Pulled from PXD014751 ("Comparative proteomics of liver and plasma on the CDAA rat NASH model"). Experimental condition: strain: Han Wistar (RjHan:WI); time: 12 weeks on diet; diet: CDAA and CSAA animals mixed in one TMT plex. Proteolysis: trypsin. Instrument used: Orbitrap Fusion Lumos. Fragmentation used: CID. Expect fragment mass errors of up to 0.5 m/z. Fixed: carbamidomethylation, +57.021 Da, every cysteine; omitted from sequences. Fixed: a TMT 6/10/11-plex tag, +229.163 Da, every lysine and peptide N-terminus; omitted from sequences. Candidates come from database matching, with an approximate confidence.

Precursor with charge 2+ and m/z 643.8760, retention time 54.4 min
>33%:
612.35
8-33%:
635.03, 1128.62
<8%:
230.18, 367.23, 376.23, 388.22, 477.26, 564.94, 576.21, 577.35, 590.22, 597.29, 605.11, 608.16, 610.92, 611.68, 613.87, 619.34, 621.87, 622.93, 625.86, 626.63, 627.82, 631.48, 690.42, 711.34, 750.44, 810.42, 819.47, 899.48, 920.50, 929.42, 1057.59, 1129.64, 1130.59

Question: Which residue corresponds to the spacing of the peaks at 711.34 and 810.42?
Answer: With a residue mass of 99.07, valine (V) matches the gap of 99.08.

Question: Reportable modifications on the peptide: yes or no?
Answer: None to report.

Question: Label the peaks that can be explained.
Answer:
* 367.23 = b1
* 376.23 = y1
* 477.26 = y2
* 597.29 = b3
* 635.03 = p-H2O²⁺
* 690.42 = y4
* 711.34 = b4
* 810.42 = b5
* 920.50 = y6

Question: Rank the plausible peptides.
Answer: HTENVTK (confident, 99%)

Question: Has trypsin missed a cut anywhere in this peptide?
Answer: It has none.

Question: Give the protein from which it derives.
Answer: NCK associated protein 1 like (Nckap1l, A0ABK0L3V1), residues 386 to 392.

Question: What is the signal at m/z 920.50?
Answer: m/z: 920.50 | Ion: y6 | Description: the last 6 residues (TENVTK), charge 1+